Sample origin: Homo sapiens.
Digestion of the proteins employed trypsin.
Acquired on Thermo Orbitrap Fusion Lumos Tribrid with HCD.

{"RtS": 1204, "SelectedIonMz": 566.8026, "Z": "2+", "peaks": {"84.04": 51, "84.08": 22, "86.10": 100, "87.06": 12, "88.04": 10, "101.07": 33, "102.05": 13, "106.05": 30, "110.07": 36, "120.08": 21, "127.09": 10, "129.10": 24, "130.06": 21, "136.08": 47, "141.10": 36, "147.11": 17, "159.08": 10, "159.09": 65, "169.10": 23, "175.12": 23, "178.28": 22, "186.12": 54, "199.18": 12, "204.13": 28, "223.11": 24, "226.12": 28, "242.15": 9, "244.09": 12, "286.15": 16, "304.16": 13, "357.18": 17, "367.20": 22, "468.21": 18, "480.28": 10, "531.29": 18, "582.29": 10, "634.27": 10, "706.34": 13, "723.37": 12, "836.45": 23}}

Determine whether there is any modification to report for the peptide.
No.

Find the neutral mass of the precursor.
In daltons, 1131.591, from (m/z − 1.00728) × 2.

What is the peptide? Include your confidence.
#1 APQIQDLYGK	99%

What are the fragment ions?
147.11 -> y1, 204.13 -> y2, 367.20 -> y3, 480.28 -> y4, 723.37 -> y6, 836.45 -> y7, 531.29 -> y9++, 169.10 -> b2, 129.10 -> y1-H2O, 186.12 -> y2-H2O, 706.34 -> y6-NH3, 141.10 -> a2, 357.18 -> int. IQD, 582.29 -> int. PQIQD, 84.04 -> imm. Q-NH3, 84.08 -> imm. K-NH3, 86.10 -> imm. L/I, 88.04 -> imm. D, 101.07 -> imm. Q, 136.08 -> imm. Y

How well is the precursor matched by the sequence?
-1.6 ppm, based on a calculated m/z of 566.8035.

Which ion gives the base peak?
Ion: imm. L/I. m/z: 86.10. Corresponds to the immonium ion of leucine or isoleucine.